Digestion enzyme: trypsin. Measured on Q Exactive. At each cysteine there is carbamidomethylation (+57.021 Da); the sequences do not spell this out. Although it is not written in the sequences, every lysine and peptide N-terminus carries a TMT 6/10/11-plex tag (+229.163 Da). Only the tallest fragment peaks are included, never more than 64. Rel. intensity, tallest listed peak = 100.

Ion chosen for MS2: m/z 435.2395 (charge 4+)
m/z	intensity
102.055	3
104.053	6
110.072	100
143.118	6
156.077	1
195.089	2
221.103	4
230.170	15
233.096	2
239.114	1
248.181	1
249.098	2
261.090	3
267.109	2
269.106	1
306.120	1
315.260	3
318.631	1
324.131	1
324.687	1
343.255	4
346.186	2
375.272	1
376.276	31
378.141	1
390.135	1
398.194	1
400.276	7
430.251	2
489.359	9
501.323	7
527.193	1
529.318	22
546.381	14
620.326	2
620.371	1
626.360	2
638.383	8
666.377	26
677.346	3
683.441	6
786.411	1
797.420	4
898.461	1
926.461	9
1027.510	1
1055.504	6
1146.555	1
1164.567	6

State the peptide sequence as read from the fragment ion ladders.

The 4+ precursor ion, m/z 435.2395, has neutral mass 1736.929 Da.

With water plus a proton (19.018) as the starting point, the y ladder from the C-terminus reads:
y1 376.276: +357.258 = K(+229.16)
y2 489.359: +113.083 = L/I
y3 546.381: +57.022 = G
y4 683.441: +137.060 = H
Step from the final y ion to the whole peptide (MH+): 1054.50 = residues left unassigned

b fragments, read from the N-terminus, starting with one proton (1.007):
b1 343.255: +342.248 = L/I with the terminal +229.16
b2 400.276: +57.021 = G
b3 529.318: +129.042 = E
b4 666.377: +137.059 = H
b5 797.420: +131.043 = M
b6 926.461: +129.041 = E
b7 1055.504: +129.043 = E

The assignment is IGEHMEEHGIK, and calculation gives its mass as 1736.929 Da. The mass differences alone cannot distinguish L from I.

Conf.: 99%
Interpreted peaks: 102.055 -> imm(E) | 104.053 -> imm(M) | 110.072 -> imm(H) | 195.089 -> int(HG) | 230.170 -> intact tag | 233.096 -> int(ME-CO) | 239.114 -> int(EH-CO) | 249.098 -> int(EH-H2O) | 261.090 -> int(ME) | 267.109 -> int(EH) | 269.106 -> int(HM) | 306.120 -> int(GEH-H2O) | 315.260 -> a_1+ | 324.131 -> int(GEH) | 324.687 -> b_4-H2O++ | 343.255 -> b_1+ | 376.276 -> y_1+ | 390.135 -> int(MEE) | 398.194 -> b_8+++ | 400.276 -> b_2+ | 489.359 -> y_2+ | 501.323 -> a_3+ | 527.193 -> int(EHME) | 529.318 -> b_3+ | 546.381 -> y_3+ | 638.383 -> a_4+ | 666.377 -> b_4+ | 683.441 -> y_4+ | 797.420 -> b_5+ | 898.461 -> a_6+ | 926.461 -> b_6+ | 1027.510 -> a_7+ | 1055.504 -> b_7+